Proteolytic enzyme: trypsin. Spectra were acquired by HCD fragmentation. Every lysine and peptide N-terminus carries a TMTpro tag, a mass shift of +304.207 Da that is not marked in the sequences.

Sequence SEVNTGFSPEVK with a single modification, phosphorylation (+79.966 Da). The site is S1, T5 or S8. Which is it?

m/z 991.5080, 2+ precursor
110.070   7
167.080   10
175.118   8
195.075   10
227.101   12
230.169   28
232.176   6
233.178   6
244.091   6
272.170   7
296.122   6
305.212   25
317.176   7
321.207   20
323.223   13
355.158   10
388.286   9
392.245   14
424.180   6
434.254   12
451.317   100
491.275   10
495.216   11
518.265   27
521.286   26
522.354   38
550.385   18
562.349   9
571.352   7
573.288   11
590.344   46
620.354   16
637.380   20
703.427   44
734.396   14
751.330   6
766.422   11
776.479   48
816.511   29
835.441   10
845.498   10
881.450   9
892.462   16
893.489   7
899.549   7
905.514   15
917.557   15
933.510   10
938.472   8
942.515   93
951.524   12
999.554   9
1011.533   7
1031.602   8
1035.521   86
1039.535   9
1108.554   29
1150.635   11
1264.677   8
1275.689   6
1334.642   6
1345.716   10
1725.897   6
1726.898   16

Site = S8; peptide = SEVNTGFS[+79.9663]PEVK. The ions b5 at 835.441, b6 at 892.462 and b7 at 1039.535 fit S8 and not T5. Looking at b2 at 521.286, b3 at 620.354 and b6 at 892.462, the match is with S8, not with S1.

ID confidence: 0.99
Interpreted peaks:
intact tag: 305.212
b1: 392.245
y1: 451.317
b2: 521.286
y2: 550.385
b3: 620.354
b4: 734.396
y4: 776.479
b5: 835.441
y5-H3PO4: 845.498
b6: 892.462
precursor-H3PO4++: 942.515
a7: 1011.533
b7: 1039.535
b8-H3PO4: 1108.554
y8-H3PO4: 1150.635
y9-H3PO4: 1264.677
b10-H3PO4: 1334.642